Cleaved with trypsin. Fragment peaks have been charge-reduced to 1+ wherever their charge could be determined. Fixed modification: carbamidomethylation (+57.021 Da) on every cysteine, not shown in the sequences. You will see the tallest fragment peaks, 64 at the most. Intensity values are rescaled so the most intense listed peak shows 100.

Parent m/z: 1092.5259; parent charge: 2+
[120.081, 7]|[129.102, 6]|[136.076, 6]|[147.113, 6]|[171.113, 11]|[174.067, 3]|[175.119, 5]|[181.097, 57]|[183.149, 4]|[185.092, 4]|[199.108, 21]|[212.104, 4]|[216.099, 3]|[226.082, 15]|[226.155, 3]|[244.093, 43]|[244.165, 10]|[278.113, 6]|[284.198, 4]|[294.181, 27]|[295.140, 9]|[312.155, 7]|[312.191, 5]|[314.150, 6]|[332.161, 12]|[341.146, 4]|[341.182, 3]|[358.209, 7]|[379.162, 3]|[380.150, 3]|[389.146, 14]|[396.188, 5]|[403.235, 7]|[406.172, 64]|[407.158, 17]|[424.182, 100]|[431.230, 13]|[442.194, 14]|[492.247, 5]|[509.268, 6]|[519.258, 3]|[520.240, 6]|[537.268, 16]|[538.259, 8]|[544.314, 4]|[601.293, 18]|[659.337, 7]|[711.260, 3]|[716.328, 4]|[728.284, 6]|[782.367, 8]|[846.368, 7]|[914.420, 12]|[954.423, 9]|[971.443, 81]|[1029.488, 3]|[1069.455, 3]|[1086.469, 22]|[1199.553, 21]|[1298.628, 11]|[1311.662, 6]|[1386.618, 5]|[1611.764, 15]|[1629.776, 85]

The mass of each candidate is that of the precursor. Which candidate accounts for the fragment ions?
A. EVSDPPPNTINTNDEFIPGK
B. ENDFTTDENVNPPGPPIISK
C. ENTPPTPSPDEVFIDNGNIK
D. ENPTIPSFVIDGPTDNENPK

D
For the b and y ions, the match counts are 1 for A, 2 for B, 3 for C and 14 for D.

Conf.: 99%
Peak assignments: 147.113 -> y1 +K | 244.165 -> y2 +P | 358.209 -> y3 +N | 601.293 -> y5 +NE | 716.328 -> y6 +D | 914.420 -> y8 +PT | 971.443 -> y9 +G | 1086.469 -> y10 +D | 1199.553 -> y11 +I | 1298.628 -> y12 +V | 1629.776 -> y15 +PSF | 244.093 -> b2 +EN | 341.146 -> b3 +P | 442.194 -> b4 +T | 129.102 -> y1-H2O | 226.155 -> y2-H2O | 341.182 -> y3-NH3 | 954.423 -> y9-NH3 | 1611.764 -> y15-H2O | 226.082 -> b2-H2O | 424.182 -> b4-H2O | 537.268 -> b5-H2O | 216.099 -> a2 | 171.113 -> internal PT-CO | 181.097 -> internal PT-H2O | 185.092 -> internal PS | 199.108 -> internal PT | 212.104 -> internal NP | 294.181 -> internal PTI-H2O | 312.191 -> internal PTI | 314.150 -> internal PSF-H2O | 332.161 -> internal PSF | 431.230 -> internal PSFV | 544.314 -> internal PSFVI | 659.337 -> internal PSFVID | 120.081 -> F immonium